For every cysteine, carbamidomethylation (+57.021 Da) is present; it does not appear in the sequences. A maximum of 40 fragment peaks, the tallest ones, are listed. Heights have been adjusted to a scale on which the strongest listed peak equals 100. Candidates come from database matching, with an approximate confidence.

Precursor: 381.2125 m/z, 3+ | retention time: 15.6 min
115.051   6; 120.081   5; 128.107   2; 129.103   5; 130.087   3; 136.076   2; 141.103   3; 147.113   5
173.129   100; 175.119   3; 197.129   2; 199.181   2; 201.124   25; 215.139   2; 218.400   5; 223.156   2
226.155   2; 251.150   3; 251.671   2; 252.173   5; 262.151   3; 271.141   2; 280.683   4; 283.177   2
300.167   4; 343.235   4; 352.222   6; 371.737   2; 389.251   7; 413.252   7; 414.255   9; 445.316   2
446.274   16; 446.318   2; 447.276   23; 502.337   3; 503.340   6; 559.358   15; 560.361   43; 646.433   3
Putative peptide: K[GG]PTAEASPVK - 80% / KPTAEASPVK[GG] - 10%
The doubt is over which residue is modified.
Annotation for the leading candidate: 129.10: y1-H2O; 130.09: y1-NH3; 147.11: y1; 251.15: y5++; 343.24: y3; 413.25: a3

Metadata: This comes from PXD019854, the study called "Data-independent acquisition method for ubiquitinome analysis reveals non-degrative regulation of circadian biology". The sample material stems from Homo sapiens. Sample conditions: strain: U2OS; material: cells; treatment: MG132 (proteasome inhibitor); dose: 10 µM; time: 4 h; medium: DMEM with 10% fetal bovine serum; extract: diGly (K-ε-GG) antibody enrichment; fraction: pool P1. The protein sample was treated with trypsin for digestion. Instrument: Q Exactive, HCD.